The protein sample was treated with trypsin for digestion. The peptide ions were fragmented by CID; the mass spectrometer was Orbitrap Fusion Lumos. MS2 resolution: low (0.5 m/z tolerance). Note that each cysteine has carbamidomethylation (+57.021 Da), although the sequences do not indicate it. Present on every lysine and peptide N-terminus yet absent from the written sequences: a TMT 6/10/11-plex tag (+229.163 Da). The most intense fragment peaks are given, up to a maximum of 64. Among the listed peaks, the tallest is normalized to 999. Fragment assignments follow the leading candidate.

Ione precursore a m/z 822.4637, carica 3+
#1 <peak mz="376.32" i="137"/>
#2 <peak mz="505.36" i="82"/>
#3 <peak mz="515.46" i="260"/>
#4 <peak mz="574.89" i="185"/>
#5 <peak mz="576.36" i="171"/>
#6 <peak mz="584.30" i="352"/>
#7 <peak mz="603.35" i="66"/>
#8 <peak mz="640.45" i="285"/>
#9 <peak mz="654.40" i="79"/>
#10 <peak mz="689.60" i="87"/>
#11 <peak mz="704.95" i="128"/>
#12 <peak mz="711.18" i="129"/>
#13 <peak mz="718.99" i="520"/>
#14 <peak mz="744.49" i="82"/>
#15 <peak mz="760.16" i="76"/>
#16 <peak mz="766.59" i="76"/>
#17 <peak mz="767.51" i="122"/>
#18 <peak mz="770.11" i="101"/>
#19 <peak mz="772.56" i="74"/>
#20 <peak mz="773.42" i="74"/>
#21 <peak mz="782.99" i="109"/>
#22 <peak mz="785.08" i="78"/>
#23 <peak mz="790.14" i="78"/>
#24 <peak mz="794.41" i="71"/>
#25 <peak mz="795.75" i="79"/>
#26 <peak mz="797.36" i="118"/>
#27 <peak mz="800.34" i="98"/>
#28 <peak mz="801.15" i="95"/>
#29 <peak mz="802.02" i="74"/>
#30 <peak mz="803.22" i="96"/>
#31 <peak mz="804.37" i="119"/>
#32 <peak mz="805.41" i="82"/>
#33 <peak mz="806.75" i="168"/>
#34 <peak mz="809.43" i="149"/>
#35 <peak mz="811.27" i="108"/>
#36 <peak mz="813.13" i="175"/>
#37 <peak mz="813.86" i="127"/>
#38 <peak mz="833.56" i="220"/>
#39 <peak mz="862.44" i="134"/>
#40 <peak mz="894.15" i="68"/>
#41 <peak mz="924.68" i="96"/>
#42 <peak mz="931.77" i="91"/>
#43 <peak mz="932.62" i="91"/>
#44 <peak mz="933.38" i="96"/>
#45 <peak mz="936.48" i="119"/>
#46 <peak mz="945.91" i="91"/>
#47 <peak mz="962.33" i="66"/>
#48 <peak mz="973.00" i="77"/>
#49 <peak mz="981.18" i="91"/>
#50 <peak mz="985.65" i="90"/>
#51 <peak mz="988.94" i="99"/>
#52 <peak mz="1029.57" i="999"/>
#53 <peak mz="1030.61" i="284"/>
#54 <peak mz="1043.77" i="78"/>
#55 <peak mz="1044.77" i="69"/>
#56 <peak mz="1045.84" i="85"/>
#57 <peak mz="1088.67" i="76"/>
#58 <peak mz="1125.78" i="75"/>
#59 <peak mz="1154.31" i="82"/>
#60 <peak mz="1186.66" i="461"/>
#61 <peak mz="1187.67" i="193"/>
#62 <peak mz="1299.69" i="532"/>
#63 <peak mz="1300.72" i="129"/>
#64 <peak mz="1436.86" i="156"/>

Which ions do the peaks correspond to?
y1 376.32
y2 505.36
y3 576.36
y6 833.56
y7 932.62
y8 1029.57
y8 2+ 515.46
y10 2+ 640.45
b6 924.68
b8 1186.66
b9 1299.69
b10 1436.86
b10 2+ 718.99
b11 2+ 767.51
b15 2+ 945.91
b16 2+ 981.18
b17 2+ 1045.84
y9-H2O 2+ 574.89
b15-H2O 2+ 936.48
y9 2+ or b3 584.30
y8 isotope 1030.61
b8 isotope 1187.67
b9 isotope 1300.72

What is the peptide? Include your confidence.
LQLPENFDIHPVGSLAEK
P(correct): 99%